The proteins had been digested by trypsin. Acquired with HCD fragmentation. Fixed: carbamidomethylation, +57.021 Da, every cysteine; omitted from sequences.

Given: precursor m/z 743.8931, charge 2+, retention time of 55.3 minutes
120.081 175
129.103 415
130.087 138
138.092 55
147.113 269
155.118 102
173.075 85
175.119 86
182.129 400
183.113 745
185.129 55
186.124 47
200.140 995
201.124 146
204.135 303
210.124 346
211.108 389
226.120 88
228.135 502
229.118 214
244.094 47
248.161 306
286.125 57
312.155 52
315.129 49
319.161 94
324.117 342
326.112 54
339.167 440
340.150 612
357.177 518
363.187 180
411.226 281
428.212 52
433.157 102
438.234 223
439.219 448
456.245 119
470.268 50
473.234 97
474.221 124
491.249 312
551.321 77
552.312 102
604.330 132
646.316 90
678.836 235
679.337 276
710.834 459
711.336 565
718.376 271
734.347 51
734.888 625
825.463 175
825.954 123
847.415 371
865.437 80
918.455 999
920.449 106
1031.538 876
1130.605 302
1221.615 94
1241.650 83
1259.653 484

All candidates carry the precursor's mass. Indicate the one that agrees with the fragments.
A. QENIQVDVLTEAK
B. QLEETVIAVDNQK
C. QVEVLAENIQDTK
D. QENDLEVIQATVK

Candidate C, QVEVLAENIQDTK. How many b and y ions does each candidate match? 1 for A, 1 for B, 14 for C and 1 for D.

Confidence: 0.99
Ions assigned: 918.455 [y8], 200.140 [a2], 1031.538 [y9], 734.888 [prec-18(2+)], 340.150 [b3-17], 357.177 [b3], 228.135 [b2], 1259.653 [y11], 439.219 [b4-17], 339.167 [b3-18], 129.103 [y1-18], 211.108 [b2-17], 847.415 [y7], 210.124 [b2-18], 491.249 [y4], 248.161 [y2], 1130.605 [y10], 718.376 [y6], 147.113 [y1], 438.234 [b4-18], 229.118 [internal-VE], 363.187 [y3], 201.124 [internal-VE-28], 130.087 [y1-17], 604.330 [y5], 474.221 [y4-17], 456.245 [b4], 473.234 [y4-18], 1221.615 [b11-18], 865.437 [b8-18], 551.321 [b5-18], 185.129 [internal-LA], 428.212 [internal-LAEN], 315.129 [internal-AEN], 244.094 [internal-EN]